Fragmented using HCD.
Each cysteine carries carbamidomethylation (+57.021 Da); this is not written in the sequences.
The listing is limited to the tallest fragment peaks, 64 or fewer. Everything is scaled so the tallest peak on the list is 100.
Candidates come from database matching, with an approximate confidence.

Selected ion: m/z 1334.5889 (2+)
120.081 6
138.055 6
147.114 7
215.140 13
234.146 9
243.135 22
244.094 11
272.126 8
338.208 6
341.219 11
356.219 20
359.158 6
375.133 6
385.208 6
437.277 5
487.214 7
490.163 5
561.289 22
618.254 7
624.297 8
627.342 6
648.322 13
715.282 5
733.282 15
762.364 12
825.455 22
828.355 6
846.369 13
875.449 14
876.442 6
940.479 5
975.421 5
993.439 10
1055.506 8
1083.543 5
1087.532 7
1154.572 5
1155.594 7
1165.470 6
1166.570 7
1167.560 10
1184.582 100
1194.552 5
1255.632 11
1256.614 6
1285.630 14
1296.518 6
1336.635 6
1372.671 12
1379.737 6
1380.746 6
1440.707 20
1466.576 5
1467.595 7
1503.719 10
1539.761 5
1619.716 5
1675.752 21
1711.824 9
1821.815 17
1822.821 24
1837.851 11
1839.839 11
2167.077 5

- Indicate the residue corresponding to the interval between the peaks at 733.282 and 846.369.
  A difference of 113.087 is observed; it matches leucine or isoleucine (L/I), residue mass 113.084.

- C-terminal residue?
  It is lysine (K).

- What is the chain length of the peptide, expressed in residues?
  Residues: 25.

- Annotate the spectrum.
  1184.582 [y11] | 1822.821 [y17] | 561.289 [y5] | 1675.752 [y16] | 733.282 [b7] | 1285.630 [y12] | 875.449 [y8] | 846.369 [b8] | 648.322 [y6] | 1372.671 [y13] | 762.364 [y7] | 244.094 [DQ internal] | 1503.719 [y14] | 993.439 [b9] | 1167.560 [y11-NH3] | 234.146 [y2] | 624.297 [PPDLNS internal] | 272.126 [GVD internal] | 1087.532 [y10] | 618.254 [b6] | 487.214 [b5] | 1166.570 [y11-H2O] | 1467.595 [b14-NH3] | 147.114 [y1] | 1296.518 [b12] | 359.158 [b4] | 120.081 [F immonium] | 828.355 [b8-H2O] | 375.133 [DQM internal] | 975.421 [b9-H2O] | 715.282 [b7-H2O] | 490.163 [DQMD internal]

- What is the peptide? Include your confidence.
  1. SGVDQMDLFGDMSTPPDLNSPTESK (confidence 0.99)

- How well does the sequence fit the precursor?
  -1.8 ppm, based on a calculated m/z of 1334.5913.

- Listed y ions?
  y1, y2, y5, y6, y7, y8, y10, y11, y12, y13, y14, y16 and y17.

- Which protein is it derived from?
  Disabled homolog 2 (DAB2, P98082), residues 208 to 232.

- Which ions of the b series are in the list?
  b4, b5, b6, b7, b8, b9 and b12.